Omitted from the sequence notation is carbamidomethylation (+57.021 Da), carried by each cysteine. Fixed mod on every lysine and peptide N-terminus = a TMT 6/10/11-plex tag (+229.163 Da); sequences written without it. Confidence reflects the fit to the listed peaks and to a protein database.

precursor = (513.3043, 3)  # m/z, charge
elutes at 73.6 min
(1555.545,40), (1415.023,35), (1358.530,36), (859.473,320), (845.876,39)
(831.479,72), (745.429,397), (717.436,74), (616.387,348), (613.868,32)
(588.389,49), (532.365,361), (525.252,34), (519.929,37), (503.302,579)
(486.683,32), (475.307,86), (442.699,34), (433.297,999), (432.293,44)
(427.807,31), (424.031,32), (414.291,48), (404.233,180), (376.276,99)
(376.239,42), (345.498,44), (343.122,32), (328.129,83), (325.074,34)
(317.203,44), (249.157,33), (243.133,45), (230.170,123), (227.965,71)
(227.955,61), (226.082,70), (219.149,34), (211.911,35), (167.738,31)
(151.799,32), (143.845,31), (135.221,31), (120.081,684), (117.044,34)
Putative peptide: SSVLENFVGK
Posterior probability: 99%
Lower-ranked matches: none in contention
Chemical formula: C64[13C]8H118N14[15N]2O20
Calculated monoisotopic mass: 1536.8917 Da
Explained intensity: 80%
Cleavages seen: 9 of 9
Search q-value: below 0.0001
Protein match: Dynamin (shi, P27619)
Location: 40-49
Species: Drosophila melanogaster
Measured neutral mass: 1536.891 Da
Residues whose order the peaks leave open: none
Ions assigned:
(1555.545,40) (?), (1415.023,35) (?), (1358.530,36) (?), (859.473,320) (b6+), (845.876,39) (?)
(831.479,72) (a6+), (745.429,397) (b5+), (717.436,74) (a5+), (616.387,348) (b4+), (613.868,32) (?)
(588.389,49) (a4+), (532.365,361) (y3+), (525.252,34) (?), (519.929,37) (?), (503.302,579) (b3+)
(486.683,32) (?), (475.307,86) (a3+), (442.699,34) (?), (433.297,999) (y2+), (432.293,44) (?)
(427.807,31) (?), (424.031,32) (?), (414.291,48) (?), (404.233,180) (b2+), (376.276,99) (y1+)
(376.239,42) (a2+), (345.498,44) (?), (343.122,32) (?), (328.129,83) (?), (325.074,34) (?)
(317.203,44) (b1+), (249.157,33) (?), (243.133,45) (internal-LE), (230.170,123) (intact tag), (227.965,71) (?)
(227.955,61) (?), (226.082,70) (?), (219.149,34) (?), (211.911,35) (?), (167.738,31) (?)
(151.799,32) (?), (143.845,31) (?), (135.221,31) (?), (120.081,684) (imm. F), (117.044,34) (?)

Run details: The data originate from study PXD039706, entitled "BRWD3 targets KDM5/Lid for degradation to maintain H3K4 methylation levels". Sample species: Drosophila melanogaster. Experimental condition: material: embryos; time: 18-24 h after egg laying; extract: anti-HA immunoprecipitation; mixed conditions: BRWD3-HA IP and Oregon-R control IP, 3 replicates each. The protease here was trypsin. The mass spectrometer used was Orbitrap Fusion, with HCD as the fragmentation method.